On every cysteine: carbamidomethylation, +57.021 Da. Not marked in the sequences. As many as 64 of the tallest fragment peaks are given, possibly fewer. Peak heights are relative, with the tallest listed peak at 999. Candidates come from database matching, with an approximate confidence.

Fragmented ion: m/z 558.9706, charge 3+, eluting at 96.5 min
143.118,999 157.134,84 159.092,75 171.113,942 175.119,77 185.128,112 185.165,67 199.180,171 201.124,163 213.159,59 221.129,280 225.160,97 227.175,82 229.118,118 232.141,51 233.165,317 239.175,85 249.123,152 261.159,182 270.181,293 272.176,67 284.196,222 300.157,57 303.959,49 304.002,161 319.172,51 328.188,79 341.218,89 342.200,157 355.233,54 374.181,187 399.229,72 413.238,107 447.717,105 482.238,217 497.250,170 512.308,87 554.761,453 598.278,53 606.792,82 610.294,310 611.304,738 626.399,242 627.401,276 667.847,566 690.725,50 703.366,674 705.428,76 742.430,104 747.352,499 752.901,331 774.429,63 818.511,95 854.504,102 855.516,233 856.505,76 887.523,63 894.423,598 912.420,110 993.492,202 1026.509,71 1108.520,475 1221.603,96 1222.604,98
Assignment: AVVALIDVFHQYSGR (99%)
Explained intensity: 73% | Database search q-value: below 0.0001 | Source protein: Protein S100-B (S100B, P02638) | Organism: Bos taurus | Stretches of unproven order: A1-V2
Assignments:
175.119  y1+
232.141  y2+
319.172  y3+
482.238  y4+
610.294  y5+
747.352  y6+
374.181  y6++
894.423  y7+
447.717  y7++
993.492  y8+
497.250  y8++
1108.520  y9+
554.761  y9++
1221.603  y10+
611.304  y10++
667.847  y11++
703.366  y12++
752.901  y13++
171.113  b2+
270.181  b3+
341.218  b4+
143.118  a2+
157.134  int. AL-CO
185.128  int. AL
199.180  int. LI-CO
201.124  int. ID-CO
227.175  int. LI
229.118  int. ID
284.196  int. VAL
328.188  int. IDV
342.200  int. LID
413.238  int. ALID
1222.604  y10+ isotope

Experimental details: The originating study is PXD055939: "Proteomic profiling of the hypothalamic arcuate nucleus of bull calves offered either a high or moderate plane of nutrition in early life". The sample under study is from Bos taurus. Peptides were produced with trypsin as the protease. Which instrument and fragmentation? Q Exactive HF and HCD.